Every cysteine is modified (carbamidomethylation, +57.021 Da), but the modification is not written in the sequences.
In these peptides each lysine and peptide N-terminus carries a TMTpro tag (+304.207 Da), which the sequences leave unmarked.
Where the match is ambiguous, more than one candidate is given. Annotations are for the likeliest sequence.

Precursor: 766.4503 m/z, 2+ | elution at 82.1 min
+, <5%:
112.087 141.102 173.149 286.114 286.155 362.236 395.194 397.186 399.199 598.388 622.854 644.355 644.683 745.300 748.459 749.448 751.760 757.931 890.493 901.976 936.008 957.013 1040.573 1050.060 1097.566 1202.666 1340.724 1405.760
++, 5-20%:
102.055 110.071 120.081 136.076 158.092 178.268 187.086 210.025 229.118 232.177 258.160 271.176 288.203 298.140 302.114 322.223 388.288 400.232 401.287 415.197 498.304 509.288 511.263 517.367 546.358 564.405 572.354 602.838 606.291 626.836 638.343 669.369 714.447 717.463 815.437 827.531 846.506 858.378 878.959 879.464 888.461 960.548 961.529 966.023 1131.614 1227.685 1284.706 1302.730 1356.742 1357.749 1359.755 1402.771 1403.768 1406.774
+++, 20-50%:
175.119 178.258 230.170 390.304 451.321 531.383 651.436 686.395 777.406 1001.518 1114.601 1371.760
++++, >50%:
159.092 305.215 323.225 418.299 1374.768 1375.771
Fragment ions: 175.119 -> y1 +R, 288.203 -> y2 +L, 401.287 -> y3 +L, 572.354 -> y5 +GN, 686.395 -> y6 +N, 815.437 -> y7 +E, 1001.518 -> y8 +W, 1114.601 -> y9 +L, 418.299 -> b1 +L, 531.383 -> b2 +L, 717.463 -> b3 +W, 846.506 -> b4 +E, 960.548 -> b5 +N, 1131.614 -> b7 +GN, 158.092 -> y1-NH3, 271.176 -> y2-NH3, 498.304 -> y4-NH3, 669.369 -> y6-NH3, 1097.566 -> y9-NH3, 390.304 -> a1, 757.931 -> precursor-NH3 2+, 286.114 -> internal NGN, 399.199 -> internal NGNL, 102.055 -> imm(E), 112.087 -> imm(R-NH3), 159.092 -> imm(W), 305.215 -> whole tag
Putative peptide: LLWENGNLLR [99%]
Theoretical neutral mass: 1530.8843 Da
Error: +1.1 ppm
Cleavages seen: 8 of 9
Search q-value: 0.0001
Stretches of unproven order: G6-N7

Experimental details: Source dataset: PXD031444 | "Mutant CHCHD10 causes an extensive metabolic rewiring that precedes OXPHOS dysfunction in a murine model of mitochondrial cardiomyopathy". This sample is of Mus musculus origin. Recorded for this sample: material: heart. The digesting enzyme was trypsin. Instrument = Orbitrap Fusion Lumos; fragmentation = HCD.